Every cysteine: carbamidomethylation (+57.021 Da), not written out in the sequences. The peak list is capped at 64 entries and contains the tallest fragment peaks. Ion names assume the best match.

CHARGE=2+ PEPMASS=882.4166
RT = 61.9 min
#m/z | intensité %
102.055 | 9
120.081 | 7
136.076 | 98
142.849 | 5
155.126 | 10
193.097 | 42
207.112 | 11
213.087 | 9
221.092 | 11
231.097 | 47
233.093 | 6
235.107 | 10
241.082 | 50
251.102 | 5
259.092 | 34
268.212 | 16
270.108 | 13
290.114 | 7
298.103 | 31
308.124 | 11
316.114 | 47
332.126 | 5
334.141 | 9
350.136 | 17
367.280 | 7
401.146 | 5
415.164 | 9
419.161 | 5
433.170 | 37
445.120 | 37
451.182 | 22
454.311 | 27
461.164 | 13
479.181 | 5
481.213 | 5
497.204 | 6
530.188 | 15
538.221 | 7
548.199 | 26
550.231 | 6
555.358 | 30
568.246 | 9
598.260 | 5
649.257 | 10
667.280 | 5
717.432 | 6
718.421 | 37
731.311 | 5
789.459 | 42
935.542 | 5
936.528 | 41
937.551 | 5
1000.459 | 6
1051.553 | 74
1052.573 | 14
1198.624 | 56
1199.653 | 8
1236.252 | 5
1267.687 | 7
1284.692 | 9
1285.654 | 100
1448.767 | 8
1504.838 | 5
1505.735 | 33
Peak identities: y1 +K[+8.0142] 155.13, y2 +L 268.21, y3 +V 367.28, y4 +S 454.31, y5 +T 555.36, y6 +Y 718.42, y7 +A 789.46, y8 +F 936.53, y9 +D 1051.55, y10 +F 1198.62, y11 +S 1285.65, y13 +GY 1505.74, b2 +EE 259.09, b3 +G 316.11, b4 +Y 479.18, b2-18 241.08, b3-18 298.10, b4-18 461.16, b5-18 548.20, a1 102.06, a2 231.10, a4 451.18, internal GY-28 193.10, internal SF-28 207.11, internal GY 221.09, internal YS-18 233.09, internal SF 235.11, internal YS 251.10, internal GYS-18 290.11, internal GYS 308.12, internal EGY-18 332.13, internal DFA 334.14, internal EGY 350.14, internal SFDF 497.20, Imm-F 120.08, Imm-Y 136.08
Peptide call: EEGYSFDFAYTSVLK[+8.0142]
Confidence: very high
Close rivals: n/a
Theoretical neutral mass: 1762.8181 Da; Precursor mass error: +0.3 ppm; Intensity explained: 79%; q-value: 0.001; From protein: 2,3-bisphosphoglycerate-dependent phosphoglycerate mutase (gpmA, P62709); Protein positions: 47-61; Species: Escherichia coli; Precursor neutral mass: 1762.819 Da; Residues the ladder does not order: none

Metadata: The sample comes from Escherichia coli. The study combines massively parallel reporter assays, DNA affinity chromatography with SILAC mass spectrometry, and information-theoretic modelling to dissect bacterial promoters in Escherichia coli. Promoter DNA regions, such as those of dgoR and purT, are used as baits to identify the transcription factors that bind them, with scrambled DNA as a control. The enzyme used for digestion was trypsin. Fragmentation by HCD; spectra measured on LTQ Orbitrap Elite.